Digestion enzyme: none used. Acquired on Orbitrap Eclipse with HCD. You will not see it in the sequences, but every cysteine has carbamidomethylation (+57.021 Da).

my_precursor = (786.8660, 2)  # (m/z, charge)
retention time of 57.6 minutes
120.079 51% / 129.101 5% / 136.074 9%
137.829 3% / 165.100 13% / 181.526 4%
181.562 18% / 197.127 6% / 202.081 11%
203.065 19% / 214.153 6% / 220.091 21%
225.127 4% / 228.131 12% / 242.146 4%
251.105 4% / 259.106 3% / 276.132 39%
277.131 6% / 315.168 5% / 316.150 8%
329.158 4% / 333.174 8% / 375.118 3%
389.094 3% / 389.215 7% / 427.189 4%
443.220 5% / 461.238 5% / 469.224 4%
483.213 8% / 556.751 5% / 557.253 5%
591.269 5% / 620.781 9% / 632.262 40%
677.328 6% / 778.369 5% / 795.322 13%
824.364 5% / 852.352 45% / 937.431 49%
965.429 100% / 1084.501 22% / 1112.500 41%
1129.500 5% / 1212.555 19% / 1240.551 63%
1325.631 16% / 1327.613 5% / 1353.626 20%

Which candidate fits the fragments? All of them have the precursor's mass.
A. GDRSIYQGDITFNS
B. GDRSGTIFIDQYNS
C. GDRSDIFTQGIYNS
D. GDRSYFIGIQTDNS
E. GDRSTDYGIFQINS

E, GDRSTDYGIFQINS.

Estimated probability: 0.99
Marked peaks: y2 220.091; y3 333.174; y4 461.238; b3 329.158; b6 632.262; b7 795.322; b8 852.352; b9 965.429; b9++ 483.213; b10 1112.500; b10++ 556.751; b11 1240.551; b11++ 620.781; b12 1353.626; b12++ 677.328; y2-H2O 202.081; y2-NH3 203.065; y3-H2O 315.168; y3-NH3 316.150; y4-H2O 443.220; y5-NH3 591.269; a9 937.431; a10 1084.501; a11 1212.555; p-NH3++ 778.369; internal-IN 228.131; internal-FQ 276.132; internal-IFQ 389.215; immonium F 120.079; immonium Y 136.074; b10++ M+1 557.253